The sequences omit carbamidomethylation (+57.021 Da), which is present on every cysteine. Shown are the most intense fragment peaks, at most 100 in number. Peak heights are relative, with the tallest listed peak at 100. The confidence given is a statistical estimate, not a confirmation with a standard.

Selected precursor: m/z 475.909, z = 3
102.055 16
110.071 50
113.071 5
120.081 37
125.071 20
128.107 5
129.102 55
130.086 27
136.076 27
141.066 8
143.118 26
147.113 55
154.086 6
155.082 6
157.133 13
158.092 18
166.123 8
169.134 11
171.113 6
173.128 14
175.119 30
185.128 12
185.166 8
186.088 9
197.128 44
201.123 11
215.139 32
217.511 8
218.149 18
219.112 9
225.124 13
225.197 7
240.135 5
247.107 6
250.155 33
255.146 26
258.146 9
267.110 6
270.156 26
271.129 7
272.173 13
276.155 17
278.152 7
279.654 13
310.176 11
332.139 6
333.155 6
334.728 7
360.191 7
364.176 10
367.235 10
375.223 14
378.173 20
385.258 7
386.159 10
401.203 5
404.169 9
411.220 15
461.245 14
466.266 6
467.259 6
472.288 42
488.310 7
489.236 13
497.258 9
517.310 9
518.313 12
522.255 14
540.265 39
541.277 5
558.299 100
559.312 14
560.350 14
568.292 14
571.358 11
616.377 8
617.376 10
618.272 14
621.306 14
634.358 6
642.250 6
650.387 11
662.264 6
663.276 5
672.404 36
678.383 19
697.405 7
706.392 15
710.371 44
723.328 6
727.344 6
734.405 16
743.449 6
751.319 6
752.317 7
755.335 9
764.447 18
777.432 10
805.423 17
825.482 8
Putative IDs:
  (+26.02)-LGYEEHIPGQTR, probability 0.85
Calculated monoisotopic mass: 1424.7048 Da; Share of listed intensity explained: 25%; Cleavages seen: 8 of 11; Source protein: Clustered mitochondria protein homolog (Cluh, Q5SW19); Protein's organism: Mus musculus; Residues the ladder does not order: L1-G2, G9-T11
Fragment matches: {"imm(E)": 102.055, "imm(H)": 110.071, "imm(Y)": 136.076, "y(1)-NH3": 158.092, "a(2)": 169.134, "y(1)": 175.119, "b(2)": 197.128, "y(5)(2+)": 279.654, "b(3)": 360.191, "b(6)(2+)": 378.173, "y(4)": 461.245, "b(4)": 489.236, "y(5)-NH3": 541.277, "y(5)": 558.299, "b(5)": 618.272, "a(6)": 727.344, "b(6)": 755.335}

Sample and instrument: The sample was prepared from Mus musculus. Recorded for this sample: strain: C57BL/6; material: jejunum enterocytes. The protein sample was treated with trypsin for digestion. Tandem mass spectra were obtained by HCD.